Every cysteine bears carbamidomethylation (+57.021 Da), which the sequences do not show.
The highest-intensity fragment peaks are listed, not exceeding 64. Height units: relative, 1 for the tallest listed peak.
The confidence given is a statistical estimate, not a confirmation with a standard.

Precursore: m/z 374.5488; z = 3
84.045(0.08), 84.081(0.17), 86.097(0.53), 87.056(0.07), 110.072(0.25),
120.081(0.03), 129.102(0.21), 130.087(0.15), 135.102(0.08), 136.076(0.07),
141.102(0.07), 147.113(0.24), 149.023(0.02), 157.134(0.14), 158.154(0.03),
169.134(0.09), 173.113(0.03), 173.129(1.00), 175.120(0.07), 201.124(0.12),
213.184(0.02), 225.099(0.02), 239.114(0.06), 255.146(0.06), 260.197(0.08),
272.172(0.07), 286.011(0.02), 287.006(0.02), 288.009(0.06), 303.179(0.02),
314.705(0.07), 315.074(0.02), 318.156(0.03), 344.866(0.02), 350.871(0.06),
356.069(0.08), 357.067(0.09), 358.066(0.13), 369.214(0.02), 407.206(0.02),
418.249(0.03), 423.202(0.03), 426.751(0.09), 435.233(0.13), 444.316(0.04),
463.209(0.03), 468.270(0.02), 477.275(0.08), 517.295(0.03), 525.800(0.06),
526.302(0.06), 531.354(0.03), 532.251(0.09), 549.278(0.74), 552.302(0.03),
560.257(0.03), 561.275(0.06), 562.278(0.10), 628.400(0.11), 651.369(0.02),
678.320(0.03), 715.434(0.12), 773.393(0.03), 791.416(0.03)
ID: APTHSPSALIK
Confidence: near certain
Other contenders: none in contention
Modifications: none | Formula: C50H84N14O15 | Precursor error: +0.5 ppm | Explained intensity: 39%
Labelled peaks:
86.10  Imm-L/I
110.07  Imm-H
147.11  y1
129.10  y1-18
84.08  Imm-K-17
130.09  y1-17
715.43  y7
628.40  y6
426.75  y8(2+)
260.20  y2
477.28  y9(2+)
141.10  a2
314.71  y6(2+)
526.30  y10(2+) 13C
350.87  y10(3+)
525.80  y10(2+)
444.32  y4
423.20  internal PTHS
678.32  b7
531.35  y5
468.27  y9-18(2+)
407.21  b4
369.21  internal PSAL

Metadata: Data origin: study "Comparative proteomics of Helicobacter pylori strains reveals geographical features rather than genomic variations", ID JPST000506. Experimental condition: organism: Helicobacter pylori. Proteins were digested with trypsin.